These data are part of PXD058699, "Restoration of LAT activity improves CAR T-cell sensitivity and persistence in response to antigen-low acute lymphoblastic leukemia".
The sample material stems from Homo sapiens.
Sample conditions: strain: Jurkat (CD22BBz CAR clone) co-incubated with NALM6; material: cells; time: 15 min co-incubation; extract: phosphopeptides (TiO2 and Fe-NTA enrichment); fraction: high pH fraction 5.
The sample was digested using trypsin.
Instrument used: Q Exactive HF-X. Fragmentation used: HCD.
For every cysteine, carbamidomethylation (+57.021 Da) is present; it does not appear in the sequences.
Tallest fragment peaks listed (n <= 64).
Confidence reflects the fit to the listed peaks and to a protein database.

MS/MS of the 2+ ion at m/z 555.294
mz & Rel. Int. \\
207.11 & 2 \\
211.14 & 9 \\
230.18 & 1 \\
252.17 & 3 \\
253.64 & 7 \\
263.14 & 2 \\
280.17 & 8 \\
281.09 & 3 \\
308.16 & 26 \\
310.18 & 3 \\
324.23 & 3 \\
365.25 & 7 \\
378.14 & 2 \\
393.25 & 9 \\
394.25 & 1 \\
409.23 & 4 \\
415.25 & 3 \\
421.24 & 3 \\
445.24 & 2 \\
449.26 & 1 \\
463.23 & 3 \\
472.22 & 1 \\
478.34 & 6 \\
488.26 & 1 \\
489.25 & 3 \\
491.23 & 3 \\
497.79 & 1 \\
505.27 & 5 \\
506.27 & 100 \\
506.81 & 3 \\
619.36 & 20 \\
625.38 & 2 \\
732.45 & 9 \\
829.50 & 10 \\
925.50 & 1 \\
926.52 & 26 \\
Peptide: LS(+79.97)PLLPGGGGR(+6.02) (secure, 99%)
Bonds covered: 5 of 10
Source protein: Melanoma inhibitory activity protein 2 (MIA2, Q96PC5)
Protein positions: 1155-1165
Taxon: Homo sapiens
Observed mass: 1108.573 Da
Stretches of unproven order: L1-S2, G7-R11
Assignments: 211.14 -> int. PL | 253.64 -> y6^2+ | 280.17 -> b3-H3PO4 | 281.09 -> b2 | 310.18 -> y7^2+ | 324.23 -> int. PLL | 378.14 -> b3 | 393.25 -> b4-H3PO4 | 409.23 -> y5 | 415.25 -> y9^2+ | 463.23 -> a4 | 489.25 -> y6-NH3 | 491.23 -> b4 | 506.27 -> y6 | 619.36 -> y7 | 732.45 -> y8 | 829.50 -> y9